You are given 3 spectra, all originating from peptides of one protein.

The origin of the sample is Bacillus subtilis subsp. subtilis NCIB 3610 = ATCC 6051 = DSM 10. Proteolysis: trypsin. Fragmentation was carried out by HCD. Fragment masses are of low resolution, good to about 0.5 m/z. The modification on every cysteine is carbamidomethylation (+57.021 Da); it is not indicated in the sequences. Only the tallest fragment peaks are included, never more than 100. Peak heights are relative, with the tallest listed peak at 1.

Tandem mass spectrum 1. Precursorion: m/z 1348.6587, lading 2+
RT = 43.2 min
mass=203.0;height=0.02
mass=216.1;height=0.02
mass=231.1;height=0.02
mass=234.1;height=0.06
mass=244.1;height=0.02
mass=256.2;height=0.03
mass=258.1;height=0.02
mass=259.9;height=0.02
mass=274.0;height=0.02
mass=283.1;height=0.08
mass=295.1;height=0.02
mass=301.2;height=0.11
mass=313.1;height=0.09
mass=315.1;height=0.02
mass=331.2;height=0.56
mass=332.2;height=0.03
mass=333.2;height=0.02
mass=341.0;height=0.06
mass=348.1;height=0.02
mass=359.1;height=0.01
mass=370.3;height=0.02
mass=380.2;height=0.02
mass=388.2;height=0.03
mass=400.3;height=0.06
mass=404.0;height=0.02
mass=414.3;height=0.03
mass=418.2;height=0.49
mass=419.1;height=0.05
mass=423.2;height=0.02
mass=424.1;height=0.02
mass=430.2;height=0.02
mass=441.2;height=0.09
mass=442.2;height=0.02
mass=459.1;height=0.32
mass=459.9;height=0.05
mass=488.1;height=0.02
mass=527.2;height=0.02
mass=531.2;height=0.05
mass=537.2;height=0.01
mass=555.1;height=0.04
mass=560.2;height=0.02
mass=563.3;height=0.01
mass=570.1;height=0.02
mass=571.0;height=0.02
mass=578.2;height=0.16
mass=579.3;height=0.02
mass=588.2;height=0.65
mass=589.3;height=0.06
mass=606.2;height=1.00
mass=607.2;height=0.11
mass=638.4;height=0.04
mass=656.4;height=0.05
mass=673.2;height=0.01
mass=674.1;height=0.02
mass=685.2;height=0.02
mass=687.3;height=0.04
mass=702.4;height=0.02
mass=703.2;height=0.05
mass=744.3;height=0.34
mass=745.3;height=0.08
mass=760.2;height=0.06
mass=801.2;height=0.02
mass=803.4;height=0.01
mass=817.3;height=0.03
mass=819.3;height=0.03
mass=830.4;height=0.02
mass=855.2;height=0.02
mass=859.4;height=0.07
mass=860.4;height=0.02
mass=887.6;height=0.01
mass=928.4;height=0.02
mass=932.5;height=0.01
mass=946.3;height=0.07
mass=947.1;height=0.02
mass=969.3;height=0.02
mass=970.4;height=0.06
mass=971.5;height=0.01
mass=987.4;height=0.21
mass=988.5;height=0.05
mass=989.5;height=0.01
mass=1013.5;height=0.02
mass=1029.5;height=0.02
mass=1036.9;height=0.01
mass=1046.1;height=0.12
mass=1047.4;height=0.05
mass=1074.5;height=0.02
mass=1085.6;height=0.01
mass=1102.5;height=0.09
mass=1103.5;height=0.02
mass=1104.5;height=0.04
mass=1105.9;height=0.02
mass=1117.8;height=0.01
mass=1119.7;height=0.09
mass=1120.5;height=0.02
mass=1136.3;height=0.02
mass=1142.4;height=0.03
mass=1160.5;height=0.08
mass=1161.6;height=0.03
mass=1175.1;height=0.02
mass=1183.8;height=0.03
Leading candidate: ASDGKFPGGETLTYGLDQDGVGISPSK
Estimated confidence: very strong
Fragment matches: 234.1 y2 | 331.2 y3 | 418.2 y4 | 531.2 y5 | 588.2 y6 | 687.3 y7 | 744.3 y8 | 859.4 y9 | 987.4 y10 | 1102.5 y11 | 1046.1 y21²⁺ | 1119.7 y22²⁺ | 274.0 b3 | 459.1 b5 | 606.2 b6 | 703.2 b7 | 760.2 b8 | 817.3 b9 | 946.3 b10 | 1160.5 b12 | 970.4 y10-NH3 | 441.2 b5-H2O | 578.2 a6 | 313.1 y3-H2O or b4-H2O | 419.1 y4 13C | 459.9 b5 13C | 607.2 b6 13C | 745.3 y8 13C | 860.4 y9 13C | 947.1 b10 13C | 971.5 y10-NH3 13C | 988.5 y10 13C | 1103.5 y11 13C | 1161.6 b12 13C

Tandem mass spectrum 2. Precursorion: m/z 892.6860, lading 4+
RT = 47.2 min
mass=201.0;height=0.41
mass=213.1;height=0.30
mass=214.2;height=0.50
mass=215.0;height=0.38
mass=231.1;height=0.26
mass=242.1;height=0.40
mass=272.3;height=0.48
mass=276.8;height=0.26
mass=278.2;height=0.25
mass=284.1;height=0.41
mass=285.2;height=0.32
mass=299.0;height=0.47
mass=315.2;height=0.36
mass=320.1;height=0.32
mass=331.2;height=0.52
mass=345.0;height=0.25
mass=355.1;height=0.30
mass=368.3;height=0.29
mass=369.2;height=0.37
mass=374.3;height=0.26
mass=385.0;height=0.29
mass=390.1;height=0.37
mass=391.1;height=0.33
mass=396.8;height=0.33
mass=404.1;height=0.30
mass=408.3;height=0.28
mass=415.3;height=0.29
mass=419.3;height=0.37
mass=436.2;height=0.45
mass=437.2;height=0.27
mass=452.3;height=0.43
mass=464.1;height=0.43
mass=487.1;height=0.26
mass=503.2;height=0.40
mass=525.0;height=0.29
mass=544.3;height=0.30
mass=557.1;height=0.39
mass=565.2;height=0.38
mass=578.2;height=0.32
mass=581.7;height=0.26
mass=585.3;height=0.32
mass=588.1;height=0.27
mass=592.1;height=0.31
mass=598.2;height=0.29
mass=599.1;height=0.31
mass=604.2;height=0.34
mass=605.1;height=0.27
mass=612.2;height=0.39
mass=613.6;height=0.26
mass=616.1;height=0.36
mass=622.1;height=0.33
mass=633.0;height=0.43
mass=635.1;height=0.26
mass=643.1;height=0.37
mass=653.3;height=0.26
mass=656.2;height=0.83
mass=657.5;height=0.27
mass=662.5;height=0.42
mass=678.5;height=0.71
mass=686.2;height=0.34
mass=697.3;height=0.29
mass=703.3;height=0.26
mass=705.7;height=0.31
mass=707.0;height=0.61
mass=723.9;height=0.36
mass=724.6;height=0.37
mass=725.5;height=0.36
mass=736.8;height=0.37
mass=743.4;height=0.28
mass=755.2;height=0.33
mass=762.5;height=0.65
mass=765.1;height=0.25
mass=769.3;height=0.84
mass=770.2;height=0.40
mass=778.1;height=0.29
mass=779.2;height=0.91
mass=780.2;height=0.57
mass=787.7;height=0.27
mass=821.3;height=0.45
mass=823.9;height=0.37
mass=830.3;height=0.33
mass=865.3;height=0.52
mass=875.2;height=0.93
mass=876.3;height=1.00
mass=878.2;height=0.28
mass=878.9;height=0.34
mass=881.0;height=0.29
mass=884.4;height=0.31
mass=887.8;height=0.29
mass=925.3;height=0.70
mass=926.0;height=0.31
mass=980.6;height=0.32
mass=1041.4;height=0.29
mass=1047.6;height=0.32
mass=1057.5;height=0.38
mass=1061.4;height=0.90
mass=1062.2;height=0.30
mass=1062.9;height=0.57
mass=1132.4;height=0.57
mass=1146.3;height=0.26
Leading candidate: RDVWVIGVDKDQYAEGQVEGTDDNVTLTSMVK
Estimated confidence: very strong
Fragment matches: 464.1 y4 | 565.2 y5 | 779.2 y7 | 878.2 y8 | 557.1 b4 | 656.2 b5 | 769.3 b6 | 385.0 b6²⁺ | 925.3 b8 | 787.7 b13²⁺ | 887.8 b15²⁺ | 980.6 b17²⁺ | 770.2 b6 13C | 780.2 y7 13C

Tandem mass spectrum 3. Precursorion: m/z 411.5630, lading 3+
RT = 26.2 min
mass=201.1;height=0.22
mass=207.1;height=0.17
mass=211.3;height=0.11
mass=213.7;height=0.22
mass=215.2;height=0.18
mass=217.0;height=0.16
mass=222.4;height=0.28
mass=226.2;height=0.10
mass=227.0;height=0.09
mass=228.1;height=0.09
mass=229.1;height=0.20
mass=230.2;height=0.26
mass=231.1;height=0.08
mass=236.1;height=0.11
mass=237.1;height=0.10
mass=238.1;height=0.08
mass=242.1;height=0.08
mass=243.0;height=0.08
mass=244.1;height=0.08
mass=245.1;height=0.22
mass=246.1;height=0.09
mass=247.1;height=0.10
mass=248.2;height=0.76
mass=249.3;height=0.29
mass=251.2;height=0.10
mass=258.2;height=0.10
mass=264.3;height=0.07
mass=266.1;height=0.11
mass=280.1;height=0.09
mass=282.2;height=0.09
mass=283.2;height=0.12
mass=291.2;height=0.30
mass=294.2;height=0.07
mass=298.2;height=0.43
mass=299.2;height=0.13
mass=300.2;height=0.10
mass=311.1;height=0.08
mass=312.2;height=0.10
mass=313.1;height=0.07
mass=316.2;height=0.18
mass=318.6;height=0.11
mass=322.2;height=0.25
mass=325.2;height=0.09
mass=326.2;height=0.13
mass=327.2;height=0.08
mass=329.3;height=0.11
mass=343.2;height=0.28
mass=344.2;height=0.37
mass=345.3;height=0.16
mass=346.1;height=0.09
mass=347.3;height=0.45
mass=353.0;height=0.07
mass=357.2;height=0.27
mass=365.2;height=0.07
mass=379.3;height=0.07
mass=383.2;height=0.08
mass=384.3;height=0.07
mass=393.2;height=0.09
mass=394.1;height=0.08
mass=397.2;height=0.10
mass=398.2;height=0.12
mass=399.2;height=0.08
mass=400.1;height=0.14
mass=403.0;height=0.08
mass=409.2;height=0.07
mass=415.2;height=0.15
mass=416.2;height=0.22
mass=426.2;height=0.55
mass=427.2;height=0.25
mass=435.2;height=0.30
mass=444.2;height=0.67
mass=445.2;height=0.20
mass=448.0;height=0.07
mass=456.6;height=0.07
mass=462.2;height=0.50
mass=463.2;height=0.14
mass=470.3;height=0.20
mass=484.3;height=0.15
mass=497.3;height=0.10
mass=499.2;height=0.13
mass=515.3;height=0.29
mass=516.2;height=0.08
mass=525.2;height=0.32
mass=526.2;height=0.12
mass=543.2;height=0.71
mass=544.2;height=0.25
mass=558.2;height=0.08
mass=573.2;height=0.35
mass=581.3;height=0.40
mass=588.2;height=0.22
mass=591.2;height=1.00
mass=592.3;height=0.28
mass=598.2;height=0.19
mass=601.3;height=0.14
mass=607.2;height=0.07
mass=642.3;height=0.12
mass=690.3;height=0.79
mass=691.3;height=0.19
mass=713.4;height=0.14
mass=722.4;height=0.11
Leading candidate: KVDTVVEDVTK
Estimated confidence: very strong
Fragment matches: 248.2 y2 | 347.3 y3 | 462.2 y4 | 591.2 y5 | 690.3 y6 | 343.2 b3 | 444.2 b4 | 543.2 b5 | 642.3 b6 | 426.2 b4-H2O | 463.2 y4 13C | 544.2 b5 13C | 592.3 y5 13C | 691.3 y6 13C

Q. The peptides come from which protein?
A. ABC transporter guanosine-binding protein NupN (nupN, O05252).

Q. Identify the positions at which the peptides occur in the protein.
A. RDVWVIGVDKDQYAEGQVEGTDDNVTLTSMVK (252-283), KVDTVVEDVTK (284-294), ASDGKFPGGETLTYGLDQDGVGISPSK (296-322).

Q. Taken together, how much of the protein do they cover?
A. They cover 70 of 359 residues (19%).